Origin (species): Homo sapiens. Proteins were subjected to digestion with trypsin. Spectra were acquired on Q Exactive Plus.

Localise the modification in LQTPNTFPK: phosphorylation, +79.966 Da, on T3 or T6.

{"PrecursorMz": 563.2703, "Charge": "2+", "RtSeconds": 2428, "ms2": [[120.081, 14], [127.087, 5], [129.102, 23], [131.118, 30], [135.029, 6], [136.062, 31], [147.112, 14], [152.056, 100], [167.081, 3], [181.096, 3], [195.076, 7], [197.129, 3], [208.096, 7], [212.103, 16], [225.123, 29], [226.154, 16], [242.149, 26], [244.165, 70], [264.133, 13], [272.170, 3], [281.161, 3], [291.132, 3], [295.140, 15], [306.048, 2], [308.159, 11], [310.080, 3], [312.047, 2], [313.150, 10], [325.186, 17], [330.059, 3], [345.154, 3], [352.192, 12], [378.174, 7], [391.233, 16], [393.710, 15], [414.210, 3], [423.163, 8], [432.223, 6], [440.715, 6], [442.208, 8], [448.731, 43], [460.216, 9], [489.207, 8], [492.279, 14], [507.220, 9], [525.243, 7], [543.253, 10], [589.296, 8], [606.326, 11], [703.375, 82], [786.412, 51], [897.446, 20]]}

Placement on T3 fits y6^2+ at 352.192, y4 at 492.279 and y6 at 703.375; placement on T6 does not. The site is T3, that is, LQT(+79.97)PNTFPK.

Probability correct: 99%
Peak assignments: 147.112 (y1), 244.165 (y2), 391.233 (y3), 492.279 (y4), 606.326 (y5), 703.375 (y6), 352.192 (y6^2+), 242.149 (b2), 423.163 (b3), 129.102 (y1-H2O), 226.154 (y2-H2O), 589.296 (y5-NH3), 786.412 (y7-H3PO4), 393.710 (y7-H3PO4^2+), 225.123 (b2-NH3), 325.186 (b3-H3PO4), 212.103 (internal PN), 295.140 (internal PNT-H2O), 310.080 (internal QT(+79.97)), 313.150 (internal PNT), 460.216 (internal PNTF), 120.081 (immonium F)